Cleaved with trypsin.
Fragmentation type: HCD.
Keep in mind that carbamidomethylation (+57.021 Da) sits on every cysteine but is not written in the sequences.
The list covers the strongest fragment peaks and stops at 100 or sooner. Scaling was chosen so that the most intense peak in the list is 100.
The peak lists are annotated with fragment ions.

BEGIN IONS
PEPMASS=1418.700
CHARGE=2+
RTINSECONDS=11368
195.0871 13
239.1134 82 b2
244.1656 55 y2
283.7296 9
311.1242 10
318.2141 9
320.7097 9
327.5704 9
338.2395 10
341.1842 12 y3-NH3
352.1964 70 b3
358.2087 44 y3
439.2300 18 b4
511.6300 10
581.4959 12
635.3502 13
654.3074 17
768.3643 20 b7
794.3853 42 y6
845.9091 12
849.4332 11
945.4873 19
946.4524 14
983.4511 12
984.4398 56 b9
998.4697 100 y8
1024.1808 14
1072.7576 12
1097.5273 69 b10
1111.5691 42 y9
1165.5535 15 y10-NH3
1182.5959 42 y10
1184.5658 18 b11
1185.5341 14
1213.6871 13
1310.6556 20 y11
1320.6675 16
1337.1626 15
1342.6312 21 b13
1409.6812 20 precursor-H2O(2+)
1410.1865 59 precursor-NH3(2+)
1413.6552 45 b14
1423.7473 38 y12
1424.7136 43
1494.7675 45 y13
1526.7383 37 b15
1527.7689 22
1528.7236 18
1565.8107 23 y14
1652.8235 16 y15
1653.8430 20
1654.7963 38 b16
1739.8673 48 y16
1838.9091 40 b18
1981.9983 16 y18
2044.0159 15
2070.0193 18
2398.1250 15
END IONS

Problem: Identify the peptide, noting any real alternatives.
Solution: THISSQNSELSSAALQALGFCLYNPK
Estimated probability: 99%

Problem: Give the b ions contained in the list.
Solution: b2, b3, b4, b7, b9, b10, b11, b13, b14, b15, b16 and b18.

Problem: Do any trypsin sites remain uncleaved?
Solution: No missed sites.

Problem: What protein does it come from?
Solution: Telomere-associated protein RIF1 (RIF1, Q5UIP0), residues 62 to 87.

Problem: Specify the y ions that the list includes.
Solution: y2, y3, y6, y8, y9, y10, y11, y12, y13, y14, y15, y16 and y18.